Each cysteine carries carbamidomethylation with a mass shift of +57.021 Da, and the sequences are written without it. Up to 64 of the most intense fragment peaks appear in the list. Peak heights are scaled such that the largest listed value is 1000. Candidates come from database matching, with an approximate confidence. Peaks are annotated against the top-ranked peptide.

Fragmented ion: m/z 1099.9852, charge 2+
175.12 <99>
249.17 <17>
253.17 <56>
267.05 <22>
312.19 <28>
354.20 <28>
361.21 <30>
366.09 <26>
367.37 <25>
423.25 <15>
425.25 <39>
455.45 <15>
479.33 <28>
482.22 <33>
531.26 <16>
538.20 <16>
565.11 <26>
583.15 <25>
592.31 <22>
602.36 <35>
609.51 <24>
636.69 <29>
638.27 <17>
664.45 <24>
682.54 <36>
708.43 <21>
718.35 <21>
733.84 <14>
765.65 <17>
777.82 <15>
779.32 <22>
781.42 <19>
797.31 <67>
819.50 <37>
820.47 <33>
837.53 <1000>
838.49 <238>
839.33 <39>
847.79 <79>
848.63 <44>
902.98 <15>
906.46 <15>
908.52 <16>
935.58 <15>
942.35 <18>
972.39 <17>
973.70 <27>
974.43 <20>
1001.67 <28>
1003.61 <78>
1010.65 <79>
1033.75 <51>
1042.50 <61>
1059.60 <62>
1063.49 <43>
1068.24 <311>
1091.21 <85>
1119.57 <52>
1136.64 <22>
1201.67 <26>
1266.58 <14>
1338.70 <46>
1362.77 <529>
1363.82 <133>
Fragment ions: 175.12 is y1, 253.17 is b2, 312.19 is y2, 425.25 is y3, 482.22 is b4, 565.11 is b5-H2O, 583.15 is b5, 664.45 is b6-H2O, 779.32 is b7-H2O, 797.31 is b7, 1042.50 is y17(2+), 1063.49 is b9, 1091.21 is p-H2O(2+), 1119.57 is y9-NH3, 1136.64 is y9
Possible sequences: {"DHNDTVDHEHM(+15.99)ALNEIHR": "very high"}
Modifications: oxidation on M11
Formula: C89H135N31O33S
Theoretical neutral mass: 2197.9559 Da
Error: -0.0 ppm
Intensity explained: 16%
Precursor neutral mass: 2197.956 Da
Order taken from the database: N3-D4, V6-D7, H8-E9, H10-E15

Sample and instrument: The sample was prepared from Mycolicibacterium smegmatis. Cells grown in 7H9 to OD600 0.8, lysed by lysozyme, bead-beating and sonication; proteins run briefly on SDS-PAGE, in-gel trypsin digestion; nanoLC on Orbitrap Fusion, HCD, label-free. Conditions of this sample: material: whole cells; medium: Middlebrook 7H9; time: mid-exponential phase (OD600 0.8); genotype: nagA deletion mutant. Protease: trypsin. Instrument used: Orbitrap Fusion. Expect fragment mass errors of up to 0.5 m/z.